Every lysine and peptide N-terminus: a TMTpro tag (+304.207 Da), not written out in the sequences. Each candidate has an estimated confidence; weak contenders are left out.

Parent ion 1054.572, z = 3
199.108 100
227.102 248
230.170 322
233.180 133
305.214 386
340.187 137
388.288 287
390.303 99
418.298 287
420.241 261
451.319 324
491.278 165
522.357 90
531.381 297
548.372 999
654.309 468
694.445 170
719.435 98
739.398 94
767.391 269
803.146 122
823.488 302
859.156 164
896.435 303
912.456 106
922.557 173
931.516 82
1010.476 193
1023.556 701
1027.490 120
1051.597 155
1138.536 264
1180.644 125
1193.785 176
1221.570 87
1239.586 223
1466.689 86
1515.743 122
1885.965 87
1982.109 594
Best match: DAM[Dioxidation]LENQTPELFQDVNKPK
Confidence in the match: fairly high, 90%
Modifications: dioxidation on M3
Calculated monoisotopic mass: 3160.6896 Da
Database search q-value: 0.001
From protein: Fatty acid synthase (Fasn, P19096)
Protein positions: 1970-1988
Stretches of unproven order: P9-D14, V15-K17
Peak labels:
* 305.21 = tag ion
* 340.19 = PEL internal
* 420.24 = b1
* 451.32 = y1
* 491.28 = b2
* 548.37 = y2
* 654.31 = b3
* 739.40 = a4
* 767.39 = b4
* 896.44 = b5
* 1010.48 = b6
* 1138.54 = b7
* 1193.79 = y5
* 1221.57 = b8-H2O
* 1239.59 = b8

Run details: Sample source (organism): Mus musculus. Conditions of this sample: strain: C57BL/6J; genotype: wild type; mixed in run: ages 6, 15, 24 and 30 months. Peptides were produced with trypsin as the protease. Instrument = Orbitrap Fusion Lumos.